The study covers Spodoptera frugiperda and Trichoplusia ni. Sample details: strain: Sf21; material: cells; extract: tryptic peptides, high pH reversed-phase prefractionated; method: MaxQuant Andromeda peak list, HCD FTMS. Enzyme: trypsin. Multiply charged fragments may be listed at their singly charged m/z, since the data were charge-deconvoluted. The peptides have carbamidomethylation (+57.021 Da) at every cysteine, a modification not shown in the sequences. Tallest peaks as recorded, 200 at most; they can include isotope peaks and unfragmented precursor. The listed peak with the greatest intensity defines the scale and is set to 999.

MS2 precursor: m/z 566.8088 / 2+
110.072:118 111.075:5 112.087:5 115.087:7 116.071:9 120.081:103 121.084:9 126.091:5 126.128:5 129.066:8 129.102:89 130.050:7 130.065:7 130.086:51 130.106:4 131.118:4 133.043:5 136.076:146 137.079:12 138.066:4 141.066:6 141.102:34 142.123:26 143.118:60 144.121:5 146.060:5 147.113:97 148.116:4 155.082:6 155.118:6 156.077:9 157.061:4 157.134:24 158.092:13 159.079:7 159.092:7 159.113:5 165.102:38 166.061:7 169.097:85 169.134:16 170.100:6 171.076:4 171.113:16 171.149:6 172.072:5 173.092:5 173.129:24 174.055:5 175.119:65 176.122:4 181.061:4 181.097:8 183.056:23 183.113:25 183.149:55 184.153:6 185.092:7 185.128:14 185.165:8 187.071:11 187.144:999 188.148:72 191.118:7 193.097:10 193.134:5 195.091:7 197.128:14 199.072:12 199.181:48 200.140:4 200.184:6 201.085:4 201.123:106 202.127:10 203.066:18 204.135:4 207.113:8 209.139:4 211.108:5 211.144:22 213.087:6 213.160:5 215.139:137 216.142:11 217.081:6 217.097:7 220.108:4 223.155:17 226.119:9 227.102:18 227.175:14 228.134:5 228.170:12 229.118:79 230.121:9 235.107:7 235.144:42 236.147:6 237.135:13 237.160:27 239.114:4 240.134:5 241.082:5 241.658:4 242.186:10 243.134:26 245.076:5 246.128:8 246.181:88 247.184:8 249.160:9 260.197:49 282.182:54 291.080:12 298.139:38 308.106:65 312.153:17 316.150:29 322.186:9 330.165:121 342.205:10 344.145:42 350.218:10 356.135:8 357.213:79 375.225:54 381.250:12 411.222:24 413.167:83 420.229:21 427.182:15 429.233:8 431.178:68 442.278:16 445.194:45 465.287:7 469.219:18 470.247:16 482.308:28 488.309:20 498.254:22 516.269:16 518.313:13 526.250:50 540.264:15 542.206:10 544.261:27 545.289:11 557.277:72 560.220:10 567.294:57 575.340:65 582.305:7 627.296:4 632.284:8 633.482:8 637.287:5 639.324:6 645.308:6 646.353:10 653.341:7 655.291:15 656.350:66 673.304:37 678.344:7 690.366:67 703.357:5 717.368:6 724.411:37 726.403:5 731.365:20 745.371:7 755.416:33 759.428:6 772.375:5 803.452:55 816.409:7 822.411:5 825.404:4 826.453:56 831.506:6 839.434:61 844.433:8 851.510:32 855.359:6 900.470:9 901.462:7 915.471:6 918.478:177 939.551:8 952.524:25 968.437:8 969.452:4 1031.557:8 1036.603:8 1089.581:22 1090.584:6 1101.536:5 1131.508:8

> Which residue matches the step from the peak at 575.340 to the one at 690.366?
The step is 115.026; aspartate (D) has residue mass 115.027 and matches it.

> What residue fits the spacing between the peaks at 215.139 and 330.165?
The distance between the peaks is 115.026, which fits the residue mass of aspartate (D), 115.027.

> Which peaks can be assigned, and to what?
y1 +K at 147.11; y2 +V at 246.18; y3 +E at 375.23; y4 +I at 488.31; y5 +S at 575.34; y6 +D at 690.37; y7 +L at 803.45; y8 +D at 918.48; y9 +L at 1031.56; b2 +TL at 215.14; b3 +D at 330.17; b6 +LDS at 645.31; y1-H2O at 129.10; y1-NH3 at 130.09; y2-H2O at 228.17; y3-H2O at 357.21; y8-H2O at 900.47; b2-H2O at 197.13; b3-H2O at 312.15; b5-H2O at 540.26; b6-H2O at 627.30; a2 at 187.14; SI-CO internal at 173.13; SI-H2O internal at 183.11; SI internal at 201.12; DS internal at 203.07; LD internal at 229.12; IE internal at 243.13; LDS-H2O internal at 298.14; LDS internal at 316.15; LDL internal at 342.21; DLD internal at 344.15; LDSI internal at 429.23; DLDS internal at 431.18; DSIE internal at 445.19; y1 iso1 at 148.12; a2 iso1 at 188.15; SI internal iso1 at 202.13; b2 iso1 at 216.14; LD internal iso1 at 230.12; y2 iso1 at 247.18

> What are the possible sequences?
TLDLDSIEVK
Certainty: secure
Other contenders: none close

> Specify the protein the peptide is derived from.
leucine--tRNA ligase (SFRICE_013336, A0A2H1W166, Spodoptera frugiperda), residues 1034 to 1043 (other genes whose proteins hold it: 1).